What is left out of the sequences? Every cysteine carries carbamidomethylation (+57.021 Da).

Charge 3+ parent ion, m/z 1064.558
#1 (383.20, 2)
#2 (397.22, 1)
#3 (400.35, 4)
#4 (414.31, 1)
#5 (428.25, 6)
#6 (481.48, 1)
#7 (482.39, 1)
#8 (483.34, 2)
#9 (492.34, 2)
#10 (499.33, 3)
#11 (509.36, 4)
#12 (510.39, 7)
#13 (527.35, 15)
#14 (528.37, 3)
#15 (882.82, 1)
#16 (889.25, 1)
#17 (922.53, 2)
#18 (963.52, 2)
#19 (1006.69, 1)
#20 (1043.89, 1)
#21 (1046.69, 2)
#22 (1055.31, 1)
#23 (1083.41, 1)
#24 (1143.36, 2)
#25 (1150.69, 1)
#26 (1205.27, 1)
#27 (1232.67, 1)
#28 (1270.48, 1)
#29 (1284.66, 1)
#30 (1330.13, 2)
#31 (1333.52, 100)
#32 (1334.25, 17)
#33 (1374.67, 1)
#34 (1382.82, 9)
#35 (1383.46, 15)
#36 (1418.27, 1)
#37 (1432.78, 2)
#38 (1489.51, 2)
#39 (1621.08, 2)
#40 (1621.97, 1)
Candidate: LTNVVPPDVAMVLNVGTAHLGEFGSQDAIAR 60%
Measured neutral mass: 3190.652 Da
Identified fragments:
| m/z | ion |
|---|---|
| 1333.52 | y26++ |
| 1382.82 | y27++ |
| 428.25 | b4 |
| 527.35 | b5 |
| 509.36 | b5-H2O |
| 510.39 | b5-NH3 |
| 499.33 | a5 |

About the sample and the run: Sampled organism(s): Cutibacterium granulosum DSM 20700. The proteins were cleaved with trypsin. Mass spectrometer: Orbitrap Fusion Lumos. Fragmentation method: CID. The fragment scans are low resolution (about ±0.5 m/z).